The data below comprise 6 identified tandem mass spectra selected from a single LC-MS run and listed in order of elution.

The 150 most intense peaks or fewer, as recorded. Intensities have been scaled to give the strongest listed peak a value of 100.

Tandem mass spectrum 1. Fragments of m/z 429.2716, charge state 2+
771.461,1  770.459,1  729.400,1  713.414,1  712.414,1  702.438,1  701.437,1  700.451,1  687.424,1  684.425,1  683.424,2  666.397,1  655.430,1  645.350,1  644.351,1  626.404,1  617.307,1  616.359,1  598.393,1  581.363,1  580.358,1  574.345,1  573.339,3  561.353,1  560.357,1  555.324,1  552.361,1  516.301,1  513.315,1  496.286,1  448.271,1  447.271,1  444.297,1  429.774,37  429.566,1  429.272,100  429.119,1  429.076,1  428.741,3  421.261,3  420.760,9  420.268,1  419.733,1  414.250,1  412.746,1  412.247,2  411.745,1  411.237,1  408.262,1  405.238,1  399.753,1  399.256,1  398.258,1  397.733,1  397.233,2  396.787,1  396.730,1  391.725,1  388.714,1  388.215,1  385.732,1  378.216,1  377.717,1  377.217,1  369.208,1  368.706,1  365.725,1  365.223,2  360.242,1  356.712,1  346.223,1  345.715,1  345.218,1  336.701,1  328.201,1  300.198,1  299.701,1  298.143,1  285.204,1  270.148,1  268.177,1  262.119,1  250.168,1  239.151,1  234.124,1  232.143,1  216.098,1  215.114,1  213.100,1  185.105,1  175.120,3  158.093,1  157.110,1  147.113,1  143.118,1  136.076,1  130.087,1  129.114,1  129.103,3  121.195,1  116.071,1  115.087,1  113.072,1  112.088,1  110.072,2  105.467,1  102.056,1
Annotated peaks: 175.120 is y1 +R, 232.143 is y2 +G, 444.297 is y4 +VL, 573.339 is y5 +E, 365.223 is y6^2 +R, 285.204 is b2 +KR, 414.250 is b3 +E, 513.315 is b4 +V, 626.404 is b5 +L, 683.424 is b6 +G, 157.110 is y1-18, 158.093 is y1-17, 215.114 is y2-17, 328.201 is y3-17, 555.324 is y5-18, 712.414 is y6-17, 356.712 is y6-17^2, 268.177 is b2-17, 496.286 is b4-17, 666.397 is b6-17, 655.430 is a6, 420.268 is precursor-18^2, 420.760 is precursor-17^2, 429.272 is precursor^2, 102.056 is immonium E, 112.088 is immonium R-17, 129.114 is immonium R, 365.725 is y6^2 M+1, 421.261 is precursor-17^2 M+1, 429.774 is precursor^2 M+1, 574.345 is y5 M+1, 684.425 is b6 M+1, 713.414 is y6-17 M+1
Proposed peptides: {"KREVLGR": 0.99}
Calculated monoisotopic mass: 856.5243 Da; Share of listed intensity explained: 80%; Neutral mass: 856.529 Da; Stretches of unproven order: none

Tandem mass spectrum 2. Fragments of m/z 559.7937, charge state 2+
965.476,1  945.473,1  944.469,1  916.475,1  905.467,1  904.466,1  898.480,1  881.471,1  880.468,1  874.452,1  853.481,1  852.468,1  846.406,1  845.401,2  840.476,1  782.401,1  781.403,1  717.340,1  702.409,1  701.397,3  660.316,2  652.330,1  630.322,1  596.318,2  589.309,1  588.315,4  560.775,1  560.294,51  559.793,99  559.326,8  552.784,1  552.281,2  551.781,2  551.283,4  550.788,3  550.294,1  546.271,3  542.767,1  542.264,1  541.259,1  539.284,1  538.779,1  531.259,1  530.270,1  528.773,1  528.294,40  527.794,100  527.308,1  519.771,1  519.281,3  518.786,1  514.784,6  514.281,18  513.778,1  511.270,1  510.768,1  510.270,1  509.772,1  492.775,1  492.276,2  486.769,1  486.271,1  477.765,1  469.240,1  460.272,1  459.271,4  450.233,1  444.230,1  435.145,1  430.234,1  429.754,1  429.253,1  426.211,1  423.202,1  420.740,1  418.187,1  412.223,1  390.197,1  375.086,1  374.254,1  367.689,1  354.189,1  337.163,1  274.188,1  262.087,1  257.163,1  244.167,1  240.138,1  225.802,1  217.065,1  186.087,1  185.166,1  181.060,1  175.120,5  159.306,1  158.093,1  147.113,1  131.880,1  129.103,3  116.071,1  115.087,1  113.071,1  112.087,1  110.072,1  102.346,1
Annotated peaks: 175.120 is y1 +R, 274.188 is y2 +V, 459.271 is y4 +GQ, 588.315 is y5 +E, 701.397 is y6 +I, 429.253 is y7^2 +R, 486.271 is y8^2 +N, 262.087 is b2 +M[Oxidation]N, 418.187 is b3 +R, 660.316 is b5 +IE, 717.340 is b6 +G, 845.401 is b7 +Q, 423.202 is b7^2, 944.469 is b8 +V, 158.093 is y1-17, 257.163 is y2-17, 840.476 is y7-17, 420.740 is y7-17^2, 477.765 is y8-17^2, 354.189 is b3-64, 596.318 is b5-64, 781.403 is b7-64, 880.468 is b8-64, 390.197 is a3, 916.475 is a8, 527.794 is precursor-64^2, 550.788 is precursor-18^2, 551.283 is precursor-17^2, 559.793 is precursor^2, 112.087 is immonium R-17, 429.754 is y7^2 M+1, 460.272 is y4 M+1, 486.769 is y8^2 M+1, 528.294 is precursor-64^2 M+1, 551.781 is precursor-17^2 M+1, 552.281 is precursor-17^2 M+2, 552.784 is precursor-17^2 M+3, 560.294 is precursor^2 M+1, 782.401 is b7-64 M+1, 846.406 is b7 M+1, 881.471 is b8-64 M+1, 945.473 is b8 M+1
Proposed peptides: {"M[Oxidation]NRIEGQVR": 0.99}
Calculated monoisotopic mass: 1117.5662 Da; Share of listed intensity explained: 81%; Neutral mass: 1117.573 Da; Stretches of unproven order: none

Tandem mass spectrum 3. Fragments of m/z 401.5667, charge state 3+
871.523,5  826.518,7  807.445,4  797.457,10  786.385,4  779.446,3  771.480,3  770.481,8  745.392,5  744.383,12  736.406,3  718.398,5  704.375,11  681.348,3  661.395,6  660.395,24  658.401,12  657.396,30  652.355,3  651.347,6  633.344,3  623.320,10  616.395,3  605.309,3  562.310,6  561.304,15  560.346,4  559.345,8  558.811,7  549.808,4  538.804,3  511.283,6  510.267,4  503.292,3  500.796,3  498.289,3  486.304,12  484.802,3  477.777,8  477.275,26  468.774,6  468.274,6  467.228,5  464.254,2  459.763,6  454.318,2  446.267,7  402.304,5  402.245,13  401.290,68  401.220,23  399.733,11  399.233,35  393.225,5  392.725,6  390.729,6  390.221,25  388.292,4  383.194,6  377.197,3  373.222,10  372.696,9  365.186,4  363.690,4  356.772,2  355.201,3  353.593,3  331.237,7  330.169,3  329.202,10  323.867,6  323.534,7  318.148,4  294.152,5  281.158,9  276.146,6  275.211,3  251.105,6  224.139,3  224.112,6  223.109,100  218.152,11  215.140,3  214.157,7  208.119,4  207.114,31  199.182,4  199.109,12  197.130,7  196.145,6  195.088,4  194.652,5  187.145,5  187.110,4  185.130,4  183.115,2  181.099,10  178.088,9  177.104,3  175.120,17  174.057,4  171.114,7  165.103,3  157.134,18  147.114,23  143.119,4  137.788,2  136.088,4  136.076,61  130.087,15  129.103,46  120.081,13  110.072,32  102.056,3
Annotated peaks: 147.114 is y1 +K, 275.211 is y2 +K, 388.292 is y3 +L, 194.652 is y3^2, 657.396 is y6 +PGD, 329.202 is y6^2, 770.481 is y7 +L, 871.523 is y8 +T, 484.802 is y9^2 +P, 323.534 is y9^3, 129.103 is y1-18, 130.087 is y1-17, 486.304 is y4-17, 207.114 is a2, 383.194 is int LPGD, 136.076 is immonium Y, 208.119 is a2 M+1, 323.867 is y9^3 M+1, 658.401 is y6 M+1, 771.480 is y7 M+1
Proposed peptides: {"AYPTLPGDLKK": 0.99}
Calculated monoisotopic mass: 1201.6707 Da; Share of listed intensity explained: 26%; Neutral mass: 1201.678 Da; Stretches of unproven order: A1-Y2, P6-D8
Likely also present: SYGVHTLDLAK (3+, m/z 401.89): 218.152 is y2, 251.105 is b2, 331.237 is y3, 446.267 is y4, 559.345 is y5, 660.395 is y6, 797.457 is y7

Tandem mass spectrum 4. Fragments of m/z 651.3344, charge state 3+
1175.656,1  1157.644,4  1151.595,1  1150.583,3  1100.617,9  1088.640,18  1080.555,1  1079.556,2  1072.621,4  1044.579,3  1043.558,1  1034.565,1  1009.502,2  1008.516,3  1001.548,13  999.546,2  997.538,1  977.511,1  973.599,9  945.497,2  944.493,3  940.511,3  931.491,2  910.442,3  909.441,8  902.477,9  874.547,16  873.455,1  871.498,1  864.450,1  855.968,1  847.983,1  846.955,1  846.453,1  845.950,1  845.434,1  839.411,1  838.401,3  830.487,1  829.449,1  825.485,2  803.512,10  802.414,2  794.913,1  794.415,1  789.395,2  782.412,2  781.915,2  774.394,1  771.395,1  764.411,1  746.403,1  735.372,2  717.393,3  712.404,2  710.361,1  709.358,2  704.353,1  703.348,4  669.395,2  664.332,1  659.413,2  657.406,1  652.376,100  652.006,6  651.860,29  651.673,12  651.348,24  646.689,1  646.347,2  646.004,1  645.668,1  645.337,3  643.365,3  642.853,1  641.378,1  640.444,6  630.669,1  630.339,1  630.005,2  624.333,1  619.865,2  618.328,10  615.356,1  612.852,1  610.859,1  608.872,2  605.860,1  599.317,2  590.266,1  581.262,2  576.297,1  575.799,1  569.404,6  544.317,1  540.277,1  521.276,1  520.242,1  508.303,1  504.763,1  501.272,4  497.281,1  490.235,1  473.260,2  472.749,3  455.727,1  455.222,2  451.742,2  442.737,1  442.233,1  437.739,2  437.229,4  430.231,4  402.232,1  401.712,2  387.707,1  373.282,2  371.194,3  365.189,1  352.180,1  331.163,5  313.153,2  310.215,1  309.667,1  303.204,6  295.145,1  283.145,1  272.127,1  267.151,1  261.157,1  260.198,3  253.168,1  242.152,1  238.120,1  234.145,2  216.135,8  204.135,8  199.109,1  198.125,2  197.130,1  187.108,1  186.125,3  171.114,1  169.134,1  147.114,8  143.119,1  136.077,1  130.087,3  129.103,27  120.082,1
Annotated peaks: 147.114 is y1 +K, 234.145 is y2 +S, 365.189 is y3 +M, 581.262 is y5 +TD, 709.358 is y6 +K, 838.401 is y7 +E, 909.441 is y8 +A, 455.222 is y8^2, 1008.516 is y9 +V, 504.763 is y9^2, 1079.556 is y10 +A, 540.277 is y10^2, 1150.583 is y11 +A, 575.799 is y11^2, 746.403 is y14^2 +ELV, 781.915 is y15^2 +A, 845.950 is y16^2 +K, 590.266 is b5, 703.348 is b6 +L, 352.180 is b6^2, 802.414 is b7 +V, 401.712 is b7^2, 873.455 is b8 +A, 437.229 is b8^2, 944.493 is b9 +A, 472.749 is b9^2, 1043.558 is b10 +V, 794.415 is b15^2, 129.103 is y1-18, 130.087 is y1-17, 216.135 is y2-18, 630.005 is precursor-64^3, 645.337 is precursor-18^3, 242.152 is int VAA, 371.194 is int AVAE, 430.231 is int AEKT, 455.727 is y8^2 M+1, 576.297 is y11^2 M+1, 630.339 is precursor-64^3 M+1, 630.669 is precursor-64^3 M+2, 645.668 is precursor-18^3 M+1, 646.004 is precursor-18^3 M+2, 704.353 is b6 M+1, 710.361 is y6 M+1, 782.412 is y15^2 M+1, 794.913 is b15^2 M+1, 839.411 is y7 M+1, 846.453 is y16^2 M+1, 846.955 is y16^2 M+2, 910.442 is y8 M+1, 945.497 is b9 M+1, 1080.555 is y10 M+1, 1151.595 is y11 M+1
Proposed peptides: {"M[Oxidation]NKAELVAAVAEKTDMSK": 0.99}
Calculated monoisotopic mass: 1950.9754 Da; Share of listed intensity explained: 25%; Neutral mass: 1950.981 Da; Stretches of unproven order: M1-N2, T14-D15

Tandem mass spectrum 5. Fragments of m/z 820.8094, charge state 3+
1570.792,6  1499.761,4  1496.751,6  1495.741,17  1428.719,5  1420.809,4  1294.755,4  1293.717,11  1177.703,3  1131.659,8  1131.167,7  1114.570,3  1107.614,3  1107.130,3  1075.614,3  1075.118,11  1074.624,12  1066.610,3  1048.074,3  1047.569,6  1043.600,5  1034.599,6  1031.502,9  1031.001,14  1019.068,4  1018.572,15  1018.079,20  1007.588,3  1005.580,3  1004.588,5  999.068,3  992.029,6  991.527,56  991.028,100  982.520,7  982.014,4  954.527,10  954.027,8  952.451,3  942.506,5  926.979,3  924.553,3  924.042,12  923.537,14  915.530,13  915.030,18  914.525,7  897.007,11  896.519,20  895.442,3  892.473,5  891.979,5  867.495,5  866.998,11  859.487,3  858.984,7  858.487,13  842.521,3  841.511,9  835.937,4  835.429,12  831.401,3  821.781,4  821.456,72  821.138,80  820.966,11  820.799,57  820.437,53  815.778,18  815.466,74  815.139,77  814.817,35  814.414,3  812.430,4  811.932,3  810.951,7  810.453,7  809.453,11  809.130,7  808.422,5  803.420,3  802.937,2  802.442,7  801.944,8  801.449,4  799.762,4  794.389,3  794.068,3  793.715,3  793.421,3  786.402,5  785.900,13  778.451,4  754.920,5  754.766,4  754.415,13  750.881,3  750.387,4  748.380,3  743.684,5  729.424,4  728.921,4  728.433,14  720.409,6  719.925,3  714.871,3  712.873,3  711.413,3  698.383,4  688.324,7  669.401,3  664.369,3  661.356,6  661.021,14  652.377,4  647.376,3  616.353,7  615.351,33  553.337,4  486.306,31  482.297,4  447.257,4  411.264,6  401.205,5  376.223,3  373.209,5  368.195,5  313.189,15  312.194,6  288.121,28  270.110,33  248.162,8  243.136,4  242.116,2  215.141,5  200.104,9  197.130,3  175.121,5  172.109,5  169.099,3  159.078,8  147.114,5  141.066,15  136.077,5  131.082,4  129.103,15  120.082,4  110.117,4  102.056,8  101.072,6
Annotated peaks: 147.114 is y1 +K, 248.162 is y2 +T, 376.223 is y3 +Q, 447.257 is y4 +A, 615.351 is y6 +PA, 728.433 is y7 +L, 841.511 is y8 +L, 1004.588 is y9 +Y, 754.415 is y13^2, 896.519 is y15^2 +KR, 954.027 is y16^2 +D, 1018.079 is y17^2 +K, 1074.624 is y18^2 +I, 1131.167 is y19^2 +L, 200.104 is b2 +QA, 313.189 is b3 +L, 669.401 is b6 +IKD, 728.921 is b12^2, 866.998 is b14^2 +YL, 923.537 is b15^2 +L, 1007.588 is b17^2 +PA, 1107.130 is b19^2 +AQ, 129.103 is y1-18, 711.413 is y7-17, 652.377 is b6-17, 719.925 is b12-18^2, 720.409 is b12-17^2, 801.449 is b13-18^2, 801.944 is b13-17^2, 858.487 is b14-17^2, 914.525 is b15-18^2, 915.030 is b15-17^2, 999.068 is b17-17^2, 1034.599 is b18-17^2, 101.072 is a1, 172.109 is a2, 814.817 is precursor-18^3, 815.139 is precursor-17^3, 368.195 is int PAAQ, 102.056 is immonium E, 120.082 is immonium F, 136.077 is immonium Y, 616.353 is y6 M+1, 729.424 is b12^2 M+1, 754.920 is y13^2 M+1, 802.442 is b13-17^2 M+1, 802.937 is b13-17^2 M+2, 842.521 is y8 M+1, 858.984 is b14-17^2 M+1, 859.487 is b14-17^2 M+2, 867.495 is b14^2 M+1, 915.530 is b15-17^2 M+1, 924.042 is b15^2 M+1, 954.527 is y16^2 M+1, 1075.118 is y18^2 M+1, 1075.614 is y18^2 M+2, 1131.659 is y19^2 M+1
Proposed peptides: {"QALIKDKRFENLYLLPAAQTK": 0.99}
Calculated monoisotopic mass: 2459.3900 Da; Share of listed intensity explained: 35%; Neutral mass: 2459.406 Da; Stretches of unproven order: Q1-A2, K7-R8, F9-L12, P16-A17

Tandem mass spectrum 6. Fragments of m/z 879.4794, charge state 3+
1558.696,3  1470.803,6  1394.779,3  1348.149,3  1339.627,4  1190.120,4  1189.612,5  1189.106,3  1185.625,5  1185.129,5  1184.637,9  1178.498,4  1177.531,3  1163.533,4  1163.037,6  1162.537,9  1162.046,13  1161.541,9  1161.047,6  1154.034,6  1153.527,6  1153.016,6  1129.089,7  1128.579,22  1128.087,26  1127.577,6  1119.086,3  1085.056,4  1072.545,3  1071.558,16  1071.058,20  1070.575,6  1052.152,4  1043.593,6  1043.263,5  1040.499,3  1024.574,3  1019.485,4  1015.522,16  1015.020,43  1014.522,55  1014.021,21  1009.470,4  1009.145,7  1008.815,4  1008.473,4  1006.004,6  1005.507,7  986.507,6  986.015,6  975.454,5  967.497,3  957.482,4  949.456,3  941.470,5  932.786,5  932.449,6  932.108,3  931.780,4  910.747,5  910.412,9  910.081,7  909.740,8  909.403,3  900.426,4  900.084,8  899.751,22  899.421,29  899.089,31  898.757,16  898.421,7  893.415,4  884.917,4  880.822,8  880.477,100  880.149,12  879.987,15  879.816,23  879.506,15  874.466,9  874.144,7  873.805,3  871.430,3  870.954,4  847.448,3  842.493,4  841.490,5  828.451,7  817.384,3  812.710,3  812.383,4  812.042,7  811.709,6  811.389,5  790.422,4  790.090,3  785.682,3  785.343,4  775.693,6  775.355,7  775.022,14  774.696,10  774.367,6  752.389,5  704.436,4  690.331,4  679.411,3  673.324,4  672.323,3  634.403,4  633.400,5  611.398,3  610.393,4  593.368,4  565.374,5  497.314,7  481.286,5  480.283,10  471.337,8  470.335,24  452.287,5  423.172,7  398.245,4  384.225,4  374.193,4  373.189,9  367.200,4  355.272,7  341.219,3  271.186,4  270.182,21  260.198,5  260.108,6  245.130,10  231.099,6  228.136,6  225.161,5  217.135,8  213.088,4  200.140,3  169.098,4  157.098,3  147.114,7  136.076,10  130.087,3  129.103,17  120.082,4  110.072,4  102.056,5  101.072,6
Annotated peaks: 147.114 is y1 +K, 260.198 is y2 +L, 470.335 is y4 +PL, 633.400 is y5 +Y, 704.436 is y6 +A, 841.490 is y7 +H, 1014.021 is y19^2, 1070.575 is y20^2 +I, 1127.577 is y21^2 +N, 157.098 is b2 +VG, 270.182 is b3 +L, 497.314 is b5 +LN, 610.393 is b6 +I, 1189.106 is b23^2, 130.087 is y1-17, 355.272 is y3-18, 1005.507 is y19-17^2, 1119.086 is y21-17^2, 480.283 is b5-17, 593.368 is b6-17, 129.103 is a2, 873.805 is precursor-17^3, 228.136 is int IGG, 341.219 is int LLN, 101.072 is immonium Q, 102.056 is immonium E, 110.072 is immonium H, 136.076 is immonium Y, 271.186 is b3 M+1, 471.337 is y4 M+1, 481.286 is b5-17 M+1, 611.398 is b6 M+1, 634.403 is y5 M+1, 842.493 is y7 M+1, 874.144 is precursor-17^3 M+1, 1006.004 is y19-17^2 M+1, 1189.612 is b23^2 M+1, 1190.120 is b23^2 M+2
Proposed peptides: {"VGLLNIGGEEGKGNDLTQHAYPLLK": 0.99}
Calculated monoisotopic mass: 2635.3970 Da; Share of listed intensity explained: 21%; Neutral mass: 2635.416 Da; Stretches of unproven order: V1-G2, G7-Q18, P22-L23

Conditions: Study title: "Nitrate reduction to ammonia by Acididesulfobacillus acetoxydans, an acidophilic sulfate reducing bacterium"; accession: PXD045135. The sample material stems from Acididesulfobacillus acetoxydans. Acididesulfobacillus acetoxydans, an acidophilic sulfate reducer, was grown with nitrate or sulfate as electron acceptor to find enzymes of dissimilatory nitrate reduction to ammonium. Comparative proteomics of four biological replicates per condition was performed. Conditions of this sample: strain: DSM 29876; material: cells; medium: anoxic basal medium with glycerol and yeast extract; time: mid-exponential phase; treatment: sulfate as electron acceptor (20 mM sulfate). Protease: trypsin. The instrument was Orbitrap Exploris 480, and the fragmentation method was HCD.